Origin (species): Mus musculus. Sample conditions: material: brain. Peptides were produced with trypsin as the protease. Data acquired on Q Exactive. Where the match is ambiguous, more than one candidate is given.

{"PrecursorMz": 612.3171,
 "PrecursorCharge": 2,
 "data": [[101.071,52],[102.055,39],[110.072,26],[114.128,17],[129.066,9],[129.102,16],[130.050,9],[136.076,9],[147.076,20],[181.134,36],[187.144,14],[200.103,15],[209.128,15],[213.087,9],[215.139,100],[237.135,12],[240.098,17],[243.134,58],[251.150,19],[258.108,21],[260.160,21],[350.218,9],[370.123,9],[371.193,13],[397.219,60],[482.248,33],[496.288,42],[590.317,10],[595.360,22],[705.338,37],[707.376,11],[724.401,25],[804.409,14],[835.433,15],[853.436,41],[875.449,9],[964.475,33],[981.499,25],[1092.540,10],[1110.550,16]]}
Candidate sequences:
  LEQEEVVHLQ	near certain
Mods: none | Elemental formula: C53H86N14O19 | Calculated mass: 1222.6194 Da | Precursor mass error: +0.2 ppm | Explained intensity: 78% | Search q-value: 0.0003 | Specificity: one end was not made by the enzyme | Order not shown by the fragments: none
Peak assignments: 215.139 a2; 397.219 y3; 243.134 b2; 101.071 imm(Q); 496.288 y4; 853.436 y7; 102.055 imm(E); 482.248 y8-H2O^2; 964.475 b8; 110.072 imm(H); 724.401 y6; 981.499 y8; 595.360 y5; 258.108 EQ internal; 260.160 y2; 147.076 y1; 251.150 HL internal; 240.098 EQ-H2O internal; 1110.550 y9; 835.433 y7-H2O; 371.193 b3; 237.135 VH internal; 707.376 y6-NH3; 1092.540 y9-H2O; 129.066 y1-H2O; 130.050 y1-NH3; 350.218 VHL internal